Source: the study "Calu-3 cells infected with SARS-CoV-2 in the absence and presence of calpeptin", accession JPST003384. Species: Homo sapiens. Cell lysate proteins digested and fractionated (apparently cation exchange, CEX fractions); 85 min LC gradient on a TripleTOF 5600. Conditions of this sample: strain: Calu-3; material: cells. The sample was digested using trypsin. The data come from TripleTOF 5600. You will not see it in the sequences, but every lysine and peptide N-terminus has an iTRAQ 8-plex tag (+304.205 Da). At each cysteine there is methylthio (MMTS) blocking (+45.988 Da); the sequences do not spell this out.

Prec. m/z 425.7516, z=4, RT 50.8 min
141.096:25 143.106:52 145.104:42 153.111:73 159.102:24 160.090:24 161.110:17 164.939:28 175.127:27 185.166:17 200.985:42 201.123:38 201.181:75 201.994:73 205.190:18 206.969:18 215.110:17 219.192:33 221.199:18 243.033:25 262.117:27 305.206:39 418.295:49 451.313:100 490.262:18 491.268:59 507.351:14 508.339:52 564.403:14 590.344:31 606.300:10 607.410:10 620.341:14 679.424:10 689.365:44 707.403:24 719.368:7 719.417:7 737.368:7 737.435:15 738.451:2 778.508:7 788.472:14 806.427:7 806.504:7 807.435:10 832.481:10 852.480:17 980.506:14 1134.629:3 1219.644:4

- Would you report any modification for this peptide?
  None.

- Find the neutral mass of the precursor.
  1698.977 Da, obtained as 4 × (m/z − 1.00728).

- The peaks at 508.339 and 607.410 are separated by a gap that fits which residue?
  The spacing of 99.071 matches valine (V), whose residue mass is 99.068.

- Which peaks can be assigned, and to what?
  451.313  y1 +K
508.339  y2 +G
607.410  y3 +V
491.268  b2 +GE
590.344  b3 +V
980.506  b6 +FNE

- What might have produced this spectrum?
  GEVFNELVGK (prob. 99%)

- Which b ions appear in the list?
  b2, b3 and b6.